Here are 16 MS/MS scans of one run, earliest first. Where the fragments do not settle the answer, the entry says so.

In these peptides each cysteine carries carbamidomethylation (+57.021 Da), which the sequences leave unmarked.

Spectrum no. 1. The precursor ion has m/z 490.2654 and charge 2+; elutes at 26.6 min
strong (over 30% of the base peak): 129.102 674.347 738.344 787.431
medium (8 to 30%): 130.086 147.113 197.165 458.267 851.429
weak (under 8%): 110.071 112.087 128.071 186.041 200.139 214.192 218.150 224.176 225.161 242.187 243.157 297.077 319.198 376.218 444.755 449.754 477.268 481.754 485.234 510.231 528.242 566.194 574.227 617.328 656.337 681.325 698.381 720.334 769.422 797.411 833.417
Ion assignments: 147.113 is y(1), 218.150 is y(2), 319.198 is y(3), 376.218 is y(4), 477.268 is y(5), 681.325 is y(7), 738.344 is y(8), 851.429 is y(9), 242.187 is b(2), 833.417 is b(9), 129.102 is y(1)-H2O, 130.086 is y(1)-NH3, 200.139 is y(2)-H2O, 617.328 is y(7)-CH4SO, 674.347 is y(8)-CH4SO, 720.334 is y(8)-H2O, 787.431 is y(9)-CH4SO, 224.176 is b(2)-H2O, 225.161 is b(2)-NH3, 698.381 is b(8)-CH4SO, 769.422 is b(9)-CH4SO, 214.192 is a(2), 458.267 is parent-CH4SO²⁺, 481.754 is parent-NH3²⁺
Best candidate: KLGGM[+15.9949]TGTAK [99%]
Mods: oxidation on M5

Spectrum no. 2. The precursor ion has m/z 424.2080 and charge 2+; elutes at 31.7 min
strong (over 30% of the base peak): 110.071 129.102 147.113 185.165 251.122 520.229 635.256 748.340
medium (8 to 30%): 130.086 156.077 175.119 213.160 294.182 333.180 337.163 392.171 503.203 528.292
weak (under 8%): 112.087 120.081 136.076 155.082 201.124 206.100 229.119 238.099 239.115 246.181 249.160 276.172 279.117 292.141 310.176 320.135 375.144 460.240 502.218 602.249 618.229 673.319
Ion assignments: 175.119 is y(1), 392.171 is y(3), 520.229 is y(4), 635.256 is y(5), 748.340 is y(6), 213.160 is b(2), 375.144 is y(3)-NH3, 502.218 is y(4)-H2O, 503.203 is y(4)-NH3, 618.229 is y(5)-NH3, 310.176 is b(3)-H2O, 185.165 is a(2), 201.124 is int LD-CO, 229.119 is int LD, 112.087 is imm. R-NH3
Best candidate: VLDQGCR [99%]
Mods: only the fixed ones

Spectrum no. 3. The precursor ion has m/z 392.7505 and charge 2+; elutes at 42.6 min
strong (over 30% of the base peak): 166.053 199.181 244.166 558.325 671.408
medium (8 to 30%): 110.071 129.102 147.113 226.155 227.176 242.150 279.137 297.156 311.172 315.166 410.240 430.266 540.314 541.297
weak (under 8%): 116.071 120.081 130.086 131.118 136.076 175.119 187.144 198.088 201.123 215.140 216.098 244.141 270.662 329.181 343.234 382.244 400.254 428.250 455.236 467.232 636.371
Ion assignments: 147.113 is y(1), 244.166 is y(2), 343.234 is y(3), 430.266 is y(4), 558.325 is y(5), 671.408 is y(6), 227.176 is b(2), 129.102 is y(1)-H2O, 130.086 is y(1)-NH3, 226.155 is y(2)-H2O, 540.314 is y(5)-H2O, 541.297 is y(5)-NH3, 270.662 is y(5)-H2O²⁺, 199.181 is a(2), 198.088 is int QS-H2O, 216.098 is int QS, 242.150 is int LQ, 297.156 is int QSV-H2O, 311.172 is int LQS-H2O, 315.166 is int QSV, 329.181 is int LQS, 428.250 is int LQSV
Best candidate: ILQSVPK [99%]
Mods: none

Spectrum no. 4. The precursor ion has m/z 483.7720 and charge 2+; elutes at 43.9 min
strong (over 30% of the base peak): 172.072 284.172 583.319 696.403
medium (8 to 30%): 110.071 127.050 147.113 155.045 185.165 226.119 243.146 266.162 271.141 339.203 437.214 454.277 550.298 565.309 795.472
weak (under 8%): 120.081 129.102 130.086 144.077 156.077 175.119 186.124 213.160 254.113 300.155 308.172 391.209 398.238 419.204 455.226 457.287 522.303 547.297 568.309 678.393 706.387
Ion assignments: 147.113 is y(1), 284.172 is y(2), 454.277 is y(4), 583.319 is y(5), 696.403 is y(6), 795.472 is y(7), 398.238 is y(7)²⁺, 172.072 is b(2), 271.141 is b(3), 129.102 is y(1)-H2O, 130.086 is y(1)-NH3, 266.162 is y(2)-H2O, 565.309 is y(5)-H2O, 678.393 is y(6)-H2O, 155.045 is b(2)-NH3, 254.113 is b(3)-NH3, 144.077 is a(2), 243.146 is a(3), 185.165 is int VL-CO, 213.160 is int VL, 300.155 is int LEG, 308.172 is int GIH, 437.214 is int EGIH, 110.071 is imm. H
Best candidate: GNVLEGIHK [99%]
Mods: none

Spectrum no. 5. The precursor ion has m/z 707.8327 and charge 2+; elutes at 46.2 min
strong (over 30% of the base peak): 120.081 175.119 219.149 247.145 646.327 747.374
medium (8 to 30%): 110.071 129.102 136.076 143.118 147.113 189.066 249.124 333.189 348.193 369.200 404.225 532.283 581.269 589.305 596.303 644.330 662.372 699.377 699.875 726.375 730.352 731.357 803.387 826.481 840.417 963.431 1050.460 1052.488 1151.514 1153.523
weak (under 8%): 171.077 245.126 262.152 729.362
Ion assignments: 175.119 is y(1), 369.200 is y(3), 726.375 is y(6), 840.417 is y(7), 662.372 is y(6)-CH4SO, 1052.488 is y(9)-CH4SO, 143.118 is a(2), 110.071 is imm. H
Best candidate: GLQEM[+15.9949]NPM[+15.9949]LGHR [90%]
Mods: oxidation on M5 and oxidation on M8

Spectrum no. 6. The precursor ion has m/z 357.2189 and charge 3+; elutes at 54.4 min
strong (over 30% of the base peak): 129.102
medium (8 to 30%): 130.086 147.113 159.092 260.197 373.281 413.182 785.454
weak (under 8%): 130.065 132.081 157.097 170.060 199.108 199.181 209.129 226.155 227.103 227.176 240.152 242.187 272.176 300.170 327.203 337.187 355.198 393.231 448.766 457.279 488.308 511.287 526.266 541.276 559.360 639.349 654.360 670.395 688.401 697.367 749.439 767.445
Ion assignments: 147.113 is y(1), 260.197 is y(2), 373.281 is y(3), 559.360 is y(4), 688.401 is y(5), 785.454 is y(6), 393.231 is y(6)²⁺, 457.279 is y(7)²⁺, 157.097 is b(2), 511.287 is b(5), 697.367 is b(6), 130.086 is y(1)-NH3, 242.187 is y(2)-H2O, 670.395 is y(5)-H2O, 767.445 is y(6)-H2O, 448.766 is y(7)-NH3²⁺, 129.102 is a(2), 199.108 is int PE-CO, 199.181 is int IL-CO, 226.155 is int KP, 227.103 is int PE, 227.176 is int IL, 272.176 is int WI-CO, 300.170 is int WI, 337.187 is int KPE-H2O, 355.198 is int KPE, 413.182 is int PEW, 526.266 is int PEWI, 541.276 is int KPEW, 639.349 is int PEWIL, 159.092 is imm. W
Best candidate: GVKPEWILK [99%]
Mods: none

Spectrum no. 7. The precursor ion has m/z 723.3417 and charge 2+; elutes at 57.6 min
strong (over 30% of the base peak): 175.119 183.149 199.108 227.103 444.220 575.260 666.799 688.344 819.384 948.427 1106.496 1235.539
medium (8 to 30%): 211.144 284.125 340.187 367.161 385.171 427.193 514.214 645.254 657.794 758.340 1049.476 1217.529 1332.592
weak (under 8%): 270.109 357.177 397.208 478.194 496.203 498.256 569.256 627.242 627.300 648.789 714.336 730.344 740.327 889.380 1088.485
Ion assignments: 175.119 is y(1), 444.220 is y(4), 575.260 is y(5), 688.344 is y(6), 819.384 is y(7), 948.427 is y(8), 1049.476 is y(9), 1106.496 is y(10), 1235.539 is y(11), 1332.592 is y(12), 666.799 is y(12)²⁺, 211.144 is b(2), 340.187 is b(3), 397.208 is b(4), 498.256 is b(5), 627.300 is b(6), 758.340 is b(7), 427.193 is y(4)-NH3, 1088.485 is y(10)-H2O, 1217.529 is y(11)-H2O, 657.794 is y(12)-H2O²⁺, 740.327 is b(7)-H2O, 183.149 is a(2), 730.344 is a(7), 714.336 is parent-H2O²⁺, 199.108 is int PE-CO, 227.103 is int PE, 270.109 is int PGD, 284.125 is int PEG, 385.171 is int PEGT, 514.214 is int PEGTE, 645.254 is int PEGTEM
Best candidate: LPEGTEMIMPGDR [99%]
Mods: none

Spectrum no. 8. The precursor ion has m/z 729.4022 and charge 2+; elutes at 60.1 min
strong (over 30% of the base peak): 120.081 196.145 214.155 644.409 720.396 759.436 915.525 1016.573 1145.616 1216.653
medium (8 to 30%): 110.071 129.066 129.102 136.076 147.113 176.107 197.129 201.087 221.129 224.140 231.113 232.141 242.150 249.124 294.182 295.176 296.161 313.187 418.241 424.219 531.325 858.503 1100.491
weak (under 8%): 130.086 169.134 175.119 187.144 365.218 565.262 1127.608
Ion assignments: 175.119 is y(1), 232.141 is y(2), 418.241 is y(4), 531.325 is y(5), 644.409 is y(6), 759.436 is y(7), 858.503 is y(8), 915.525 is y(9), 1016.573 is y(10), 1145.616 is y(11), 1216.653 is y(12), 242.150 is b(2), 313.187 is b(3), 224.140 is b(2)-H2O, 295.176 is b(3)-H2O, 296.161 is b(3)-NH3, 424.219 is b(4)-H2O, 214.155 is a(2), 720.396 is parent-H2O²⁺, 201.087 is int AE
Best candidate: QIAETGVDIISVGR [99%]
Mods: none

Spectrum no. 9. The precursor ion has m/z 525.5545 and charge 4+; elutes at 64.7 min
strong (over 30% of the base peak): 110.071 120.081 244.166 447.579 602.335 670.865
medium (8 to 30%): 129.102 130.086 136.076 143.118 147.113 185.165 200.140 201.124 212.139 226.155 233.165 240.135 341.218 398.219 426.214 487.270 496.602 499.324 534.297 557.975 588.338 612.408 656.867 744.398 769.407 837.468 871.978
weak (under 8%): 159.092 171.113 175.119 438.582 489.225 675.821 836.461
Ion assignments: 147.113 is y(1), 244.166 is y(2), 499.324 is y(5), 612.408 is y(6), 602.335 is b(10)²⁺, 670.865 is b(11)²⁺, 447.579 is b(11)³⁺, 744.398 is b(12)²⁺, 496.602 is b(12)³⁺, 534.297 is b(13)³⁺, 836.461 is b(14)²⁺, 557.975 is b(14)³⁺, 871.978 is b(15)²⁺, 129.102 is y(1)-H2O, 130.086 is y(1)-NH3, 226.155 is y(2)-H2O, 120.081 is b(2)-NH3²⁺, 398.219 is int HFI, 110.071 is imm. H
Best candidate: VRLFRPFSAEHFIAALPK [90%]
Mods: none

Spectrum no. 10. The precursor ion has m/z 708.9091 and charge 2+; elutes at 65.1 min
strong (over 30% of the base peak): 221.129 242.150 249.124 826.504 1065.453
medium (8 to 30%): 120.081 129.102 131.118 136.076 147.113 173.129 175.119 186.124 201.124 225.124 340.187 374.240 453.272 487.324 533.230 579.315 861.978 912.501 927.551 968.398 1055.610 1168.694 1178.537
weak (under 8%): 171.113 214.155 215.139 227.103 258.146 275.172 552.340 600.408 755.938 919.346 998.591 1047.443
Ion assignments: 147.113 is y(1), 275.172 is y(2), 374.240 is y(3), 487.324 is y(4), 600.408 is y(5), 826.504 is y(7), 927.551 is y(8), 998.591 is y(9), 1055.610 is y(10), 1168.694 is y(11), 249.124 is b(2), 129.102 is y(1)-H2O, 258.146 is y(2)-NH3, 221.129 is a(2), 171.113 is int LG, 227.103 is int PE, 242.150 is int LGA, 340.187 is int PEI, 453.272 is int PEIL, 552.340 is int PEILV, 120.081 is imm. F
Best candidate: TFLGATPEILVQK [99%]
Mods: none

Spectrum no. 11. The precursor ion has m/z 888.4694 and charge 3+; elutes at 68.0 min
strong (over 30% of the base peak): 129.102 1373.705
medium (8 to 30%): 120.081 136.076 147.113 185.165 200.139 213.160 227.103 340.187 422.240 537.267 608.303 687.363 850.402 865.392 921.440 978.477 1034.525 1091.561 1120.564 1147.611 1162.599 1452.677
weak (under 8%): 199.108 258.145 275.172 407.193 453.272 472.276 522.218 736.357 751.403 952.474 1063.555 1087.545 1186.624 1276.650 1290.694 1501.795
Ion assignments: 147.113 is y(1), 275.172 is y(2), 422.240 is y(3), 537.267 is y(4), 608.303 is y(5), 850.402 is y(7), 921.440 is y(8), 1034.525 is y(9), 1147.611 is y(10), 1276.650 is y(11), 1373.705 is y(12), 687.363 is y(12)²⁺, 1501.795 is y(13), 751.403 is y(13)²⁺, 1186.624 is y(21)²⁺, 407.193 is b(3), 522.218 is b(4), 736.357 is b(6), 865.392 is b(7), 978.477 is b(8), 1091.561 is b(9), 1162.599 is b(10), 1290.694 is b(11), 129.102 is y(1)-H2O, 258.145 is y(2)-NH3, 199.108 is int PE-CO, 200.139 is int AK, 227.103 is int PE, 340.187 is int PEI, 453.272 is int PEII, 120.081 is imm. F, 136.076 is imm. Y
Best candidate: KYDDLTELLAKPEIIANQADFQK [99%]
Mods: none

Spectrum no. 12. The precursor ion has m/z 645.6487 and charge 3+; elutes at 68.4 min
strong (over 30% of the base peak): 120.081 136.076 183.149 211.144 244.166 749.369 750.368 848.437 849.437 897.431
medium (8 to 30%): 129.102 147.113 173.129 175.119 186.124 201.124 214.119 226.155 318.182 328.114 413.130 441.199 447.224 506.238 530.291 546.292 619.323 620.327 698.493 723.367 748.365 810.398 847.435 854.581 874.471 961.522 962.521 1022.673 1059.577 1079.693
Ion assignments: 147.113 is y(1), 244.166 is y(2), 723.367 is y(7), 810.398 is y(8), 897.431 is y(9), 201.124 is b(2), 129.102 is y(1)-H2O, 226.155 is y(2)-H2O, 447.224 is y(4)-NH3, 173.129 is a(2), 120.081 is imm. F, 136.076 is imm. Y
Best candidate: VTDMLIM[+15.9949]AFSSGTTGYPK [60%] / VTDM[+15.9949]LIMAFSSGTTGYPK [30%]
Further peaks fit a co-eluting peptide: DDPLVELAMER (2+), giving 175.119 is y(1), 328.114 is b(3), 441.199 is b(4), 506.238 is y(4), 619.323 is y(5), 748.365 is y(6), 847.435 is y(7)

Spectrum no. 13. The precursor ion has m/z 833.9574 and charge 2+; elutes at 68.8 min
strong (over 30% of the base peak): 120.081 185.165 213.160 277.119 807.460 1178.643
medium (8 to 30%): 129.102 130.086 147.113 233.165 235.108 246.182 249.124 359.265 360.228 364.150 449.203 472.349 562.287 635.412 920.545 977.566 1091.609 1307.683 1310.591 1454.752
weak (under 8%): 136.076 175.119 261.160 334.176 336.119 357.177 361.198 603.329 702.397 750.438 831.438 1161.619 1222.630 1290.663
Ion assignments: 147.113 is y(1), 246.182 is y(2), 359.265 is y(3), 472.349 is y(4), 635.412 is y(5), 750.438 is y(6), 807.460 is y(7), 920.545 is y(8), 977.566 is y(9), 1091.609 is y(10), 1178.643 is y(11), 1307.683 is y(12), 1454.752 is y(13), 213.160 is b(2), 360.228 is b(3), 129.102 is y(1)-H2O, 130.086 is y(1)-NH3, 1161.619 is y(11)-NH3, 1290.663 is y(12)-NH3, 185.165 is a(2), 233.165 is int IF-CO, 249.124 is int FE-CO, 261.160 is int IF, 277.119 is int FE, 336.119 is int GDY, 364.150 is int FES, 449.203 is int IGDY, 120.081 is imm. F, 136.076 is imm. Y
Best candidate: VIFESNGIGDYIIVK [99%]
Mods: none

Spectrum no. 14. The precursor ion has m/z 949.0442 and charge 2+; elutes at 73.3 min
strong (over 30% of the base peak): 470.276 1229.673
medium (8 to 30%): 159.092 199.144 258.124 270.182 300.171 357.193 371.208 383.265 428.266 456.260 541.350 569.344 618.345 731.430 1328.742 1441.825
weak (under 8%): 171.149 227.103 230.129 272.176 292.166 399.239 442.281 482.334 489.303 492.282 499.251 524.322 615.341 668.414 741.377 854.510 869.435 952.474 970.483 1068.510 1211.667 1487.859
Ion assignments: 489.303 is y(4), 618.345 is y(5), 731.430 is y(6), 1229.673 is y(11), 615.341 is y(11)²⁺, 1328.742 is y(12), 1441.825 is y(13), 199.144 is b(2), 270.182 is b(3), 456.260 is b(4), 569.344 is b(5), 668.414 is b(6), 1211.667 is y(11)-H2O, 171.149 is a(2), 428.266 is a(4), 541.350 is a(5), 230.129 is int AW-CO, 258.124 is int AW, 272.176 is int WL-CO, 300.171 is int WL, 357.193 is int VAW, 371.208 is int AWL, 399.239 is int WLV, 470.276 is int VAWL, 499.251 is int PSNSI, 159.092 is imm. W
Best candidate: VVAWLVPSNSILEQTIK [99%]
Mods: none

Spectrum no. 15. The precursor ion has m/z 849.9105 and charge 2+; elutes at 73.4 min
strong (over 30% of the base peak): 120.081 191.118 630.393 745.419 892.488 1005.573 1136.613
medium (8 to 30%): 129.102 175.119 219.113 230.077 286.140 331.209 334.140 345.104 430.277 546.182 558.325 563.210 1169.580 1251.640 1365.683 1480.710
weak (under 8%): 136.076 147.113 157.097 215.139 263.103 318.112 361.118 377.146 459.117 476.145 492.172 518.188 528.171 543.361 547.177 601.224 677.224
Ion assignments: 175.119 is y(1), 331.209 is y(3), 430.277 is y(4), 543.361 is y(5), 630.393 is y(6), 745.419 is y(7), 892.488 is y(8), 1005.573 is y(9), 1136.613 is y(10), 1251.640 is y(11), 1365.683 is y(12), 1480.710 is y(13), 219.113 is b(2), 334.140 is b(3), 563.210 is b(5), 546.182 is b(5)-NH3, 677.224 is b(6)-NH3, 191.118 is a(2), 129.102 is int VG-CO, 157.097 is int VG, 230.077 is int DN, 263.103 is int FD, 345.104 is int DND, 361.118 is int NDM, 377.146 is int FDN, 476.145 is int DNDM, 492.172 is int FDND, 120.081 is imm. F
Best candidate: AFDNDMLFDSIVGVR [99%]
Mods: none

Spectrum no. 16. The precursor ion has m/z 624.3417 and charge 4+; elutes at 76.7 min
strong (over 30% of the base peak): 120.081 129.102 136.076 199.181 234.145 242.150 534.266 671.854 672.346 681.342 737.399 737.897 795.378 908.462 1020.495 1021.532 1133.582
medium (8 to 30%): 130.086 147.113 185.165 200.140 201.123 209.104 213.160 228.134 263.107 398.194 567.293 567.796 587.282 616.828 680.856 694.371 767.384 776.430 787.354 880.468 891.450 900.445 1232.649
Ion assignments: 147.113 is y(1), 234.145 is y(2), 776.430 is y(7), 891.450 is y(8), 1020.495 is y(9), 1133.582 is y(10), 567.293 is y(10)²⁺, 1232.649 is y(11), 616.828 is y(11)²⁺, 680.856 is y(12)²⁺, 737.399 is y(13)²⁺, 209.104 is b(2), 534.266 is b(5), 681.342 is b(6), 795.378 is b(7), 398.194 is b(7)²⁺, 908.462 is b(8), 129.102 is y(1)-H2O, 130.086 is y(1)-NH3, 671.854 is y(12)-H2O²⁺, 672.346 is y(12)-NH3²⁺, 767.384 is a(7), 880.468 is a(8), 185.165 is int VL-CO, 200.140 is int NI-CO, 213.160 is int VL, 228.134 is int NI, 242.150 is int LQ, 587.282 is int PEVFN, 120.081 is imm. F, 567.796 is y(10)²⁺ iso1, 737.897 is y(13)²⁺ iso1
Best candidate: AHPEVFNILLQVLEDGRLTDSK [90%]
Mods: none

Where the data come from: The sample under study is from Dehalobacter restrictus. The peptides result from digestion with trypsin. For these measurements the instrument was Orbitrap Exploris 480 and fragmentation was done by HCD.